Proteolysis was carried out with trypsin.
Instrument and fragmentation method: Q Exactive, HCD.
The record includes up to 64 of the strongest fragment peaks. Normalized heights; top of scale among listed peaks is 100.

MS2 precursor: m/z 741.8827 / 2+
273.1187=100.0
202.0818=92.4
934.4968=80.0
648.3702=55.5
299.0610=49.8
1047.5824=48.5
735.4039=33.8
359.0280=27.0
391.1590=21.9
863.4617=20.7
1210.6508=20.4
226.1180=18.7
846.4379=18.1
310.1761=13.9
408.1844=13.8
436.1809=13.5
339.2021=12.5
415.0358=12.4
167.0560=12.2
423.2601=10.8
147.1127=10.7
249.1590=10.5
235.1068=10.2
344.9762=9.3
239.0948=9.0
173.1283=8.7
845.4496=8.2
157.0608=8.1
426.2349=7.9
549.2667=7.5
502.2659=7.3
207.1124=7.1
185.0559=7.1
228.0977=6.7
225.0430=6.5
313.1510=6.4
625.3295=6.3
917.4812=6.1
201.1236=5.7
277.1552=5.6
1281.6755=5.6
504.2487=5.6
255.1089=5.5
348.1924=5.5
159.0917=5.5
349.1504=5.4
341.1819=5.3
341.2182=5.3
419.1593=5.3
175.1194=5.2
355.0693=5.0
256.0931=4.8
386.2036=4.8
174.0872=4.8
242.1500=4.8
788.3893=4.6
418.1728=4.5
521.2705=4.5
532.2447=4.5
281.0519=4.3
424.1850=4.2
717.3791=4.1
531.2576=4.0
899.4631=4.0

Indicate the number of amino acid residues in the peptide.
13 residues long.

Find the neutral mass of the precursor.
1481.751 Da, which is the difference m/z − 1.00728 multiplied by 2.

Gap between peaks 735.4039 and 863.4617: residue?
Subtraction gives 128.0578, which matches the residue mass of glutamine (Q) (128.0586).

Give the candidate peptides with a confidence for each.
SNAYLAQSPQLYK - very high

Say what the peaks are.
y1 (147.1127), a2 (174.0872), b2-NH3 (185.0559), b2 (202.0818), int(AY-CO) (207.1124), int(PQ) (226.1180), int(AY) (235.1068), int(QL) (242.1500), int(YL-CO) (249.1590), b3-H2O (255.1089), b3-NH3 (256.0931), b3 (273.1187), int(YL) (277.1552), y2 (310.1761), int(QSP) (313.1510), int(PQL) (339.2021), int(AYL) (348.1924), int(NAY) (349.1504), a4 (408.1844), b4-H2O (418.1728), b4-NH3 (419.1593), y3 (423.2601), int(SPQL) (426.2349), b4 (436.1809), int(PQLY) (502.2659), a5 (521.2705), b5-H2O (531.2576), b5-NH3 (532.2447), b5 (549.2667), y5 (648.3702), y6 (735.4039), y7-H2O (845.4496), y7-NH3 (846.4379), y7 (863.4617), y8 (934.4968), y9 (1047.5824), y10 (1210.6508), y11 (1281.6755)

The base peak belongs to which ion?
Ion b3 is the peak at m/z 273.1187: the first 3 residues (SNA), charge 1+.